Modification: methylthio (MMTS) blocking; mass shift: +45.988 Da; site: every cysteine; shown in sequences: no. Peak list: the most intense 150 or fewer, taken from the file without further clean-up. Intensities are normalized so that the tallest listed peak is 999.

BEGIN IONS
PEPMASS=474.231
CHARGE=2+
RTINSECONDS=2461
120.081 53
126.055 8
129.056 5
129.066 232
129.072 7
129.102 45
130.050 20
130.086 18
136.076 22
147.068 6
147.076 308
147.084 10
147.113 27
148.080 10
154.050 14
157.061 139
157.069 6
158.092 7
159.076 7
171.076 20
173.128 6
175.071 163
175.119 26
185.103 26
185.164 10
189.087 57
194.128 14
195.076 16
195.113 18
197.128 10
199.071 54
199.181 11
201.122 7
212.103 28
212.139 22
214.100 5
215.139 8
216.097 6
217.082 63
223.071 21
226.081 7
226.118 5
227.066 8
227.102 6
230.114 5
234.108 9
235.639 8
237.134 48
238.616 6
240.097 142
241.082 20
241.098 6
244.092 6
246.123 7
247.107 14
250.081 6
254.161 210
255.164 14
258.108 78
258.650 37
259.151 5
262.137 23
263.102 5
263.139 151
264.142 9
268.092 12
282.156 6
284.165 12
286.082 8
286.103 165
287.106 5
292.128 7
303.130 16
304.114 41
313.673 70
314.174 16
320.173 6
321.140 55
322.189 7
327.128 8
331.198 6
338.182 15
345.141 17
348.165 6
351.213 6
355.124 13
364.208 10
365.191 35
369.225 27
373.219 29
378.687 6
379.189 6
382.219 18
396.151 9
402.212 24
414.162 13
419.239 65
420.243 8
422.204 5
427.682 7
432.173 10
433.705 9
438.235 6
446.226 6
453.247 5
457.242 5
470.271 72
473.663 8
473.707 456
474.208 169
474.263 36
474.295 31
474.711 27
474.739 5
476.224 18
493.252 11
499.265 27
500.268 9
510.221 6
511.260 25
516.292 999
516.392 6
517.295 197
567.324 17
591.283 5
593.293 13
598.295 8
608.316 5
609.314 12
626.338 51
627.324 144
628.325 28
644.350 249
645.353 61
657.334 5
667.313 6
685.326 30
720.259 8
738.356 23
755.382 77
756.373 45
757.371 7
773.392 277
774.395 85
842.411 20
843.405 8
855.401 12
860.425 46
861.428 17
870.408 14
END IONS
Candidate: SSEQPRPF
Match probability: 99%
Theoretical neutral mass: 946.4508 Da | Intensity explained: 65% | Neutral mass: 946.447 Da | Termini: one end was not made by the enzyme | Order not fixed by the main ion series: P7-F8
What each peak is:
120.081: F immonium
147.076: a(2)
148.080: a(2) 13C
157.061: b(2)-H2O
175.071: b(2)
189.087: int SE-CO
199.071: int SE-H2O
217.082: int SE
226.118: int QP
230.114: int EQ-CO
240.097: int EQ-H2O
241.098: int EQ-H2O 13C
254.161: int PR
255.164: int PR 13C
258.108: int EQ
258.650: y(4)++
259.151: y(4)++ 13C
263.139: y(2)
264.142: y(2) 13C
286.103: b(3)-H2O
287.106: b(3)-H2O 13C
304.114: b(3)
327.128: int SEQ-H2O
345.141: int SEQ
351.213: int PRP
378.687: y(6)-NH3++
382.219: int QPR
402.212: y(3)-NH3
414.162: b(4)-H2O
419.239: y(3)
420.243: y(3) 13C
422.204: y(7)-NH3++
432.173: b(4)
499.265: y(4)-NH3
500.268: y(4)-NH3 13C
511.260: int EQPR
516.292: y(4)
517.295: y(4) 13C
627.324: y(5)-NH3
628.325: y(5)-NH3 13C
644.350: y(5)
645.353: y(5) 13C
657.334: a(6)
667.313: b(6)-H2O
685.326: b(6)
755.382: y(6)-H2O
756.373: y(6)-NH3
757.371: y(6)-NH3 13C
773.392: y(6)
774.395: y(6) 13C
842.411: y(7)-H2O
860.425: y(7)
861.428: y(7) 13C

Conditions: Sample species: Marchantia polymorpha. Digestion enzyme: trypsin. How were the spectra acquired? On Orbitrap Exploris 480, using HCD.